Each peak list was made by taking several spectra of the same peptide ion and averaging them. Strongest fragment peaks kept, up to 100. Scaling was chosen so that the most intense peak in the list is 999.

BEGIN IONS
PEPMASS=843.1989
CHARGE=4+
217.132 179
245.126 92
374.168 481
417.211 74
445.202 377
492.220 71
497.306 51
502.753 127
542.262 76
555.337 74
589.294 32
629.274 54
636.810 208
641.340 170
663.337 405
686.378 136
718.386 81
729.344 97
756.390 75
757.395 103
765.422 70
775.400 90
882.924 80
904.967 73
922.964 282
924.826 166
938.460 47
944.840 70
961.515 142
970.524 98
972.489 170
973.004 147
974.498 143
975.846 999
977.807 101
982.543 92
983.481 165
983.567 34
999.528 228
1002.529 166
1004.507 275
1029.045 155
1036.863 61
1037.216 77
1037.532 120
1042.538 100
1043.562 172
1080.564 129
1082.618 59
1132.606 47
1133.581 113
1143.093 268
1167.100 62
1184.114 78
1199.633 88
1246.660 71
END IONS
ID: MLEAPGPYLLDIIVPHQEHVLPMIPSGGAFK [90%]
Modified residues: none
Chemical formula: C157H245N37O41S2
Calculated mass: 3368.7665 Da
Backbone bonds with an ion: 12 of 30
Protein: Acetolactate synthase 2, chloroplastic (ALS2, Q41769)
Organism: Zea mays
Residues the ladder does not order: M1-L2, G6-L9, D11-I12, I13-V14, P15-L21, P22-I24, P25-G27, A29-K31
Peak labels: 975.846 y27+++, 374.168 b3+, 663.337 y7+, 445.202 b4+, 922.964 y17++, 1004.507 y10+, 1143.093 y21++, 999.528 y28+++, 217.132 a2+, 972.489 b9+, 1002.529 b28+++, 983.481 b27+++, 1029.045 y19++, 686.378 y19+++, 502.753 y10++, 1042.538 y29+++, 245.126 b2+, 1199.633 y22++, 542.262 b5+, 417.211 a4+, 492.220 internal PHQE, 629.274 internal PHQEH

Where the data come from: Species: Zea mays. For these spectra the fragmentation method was CID.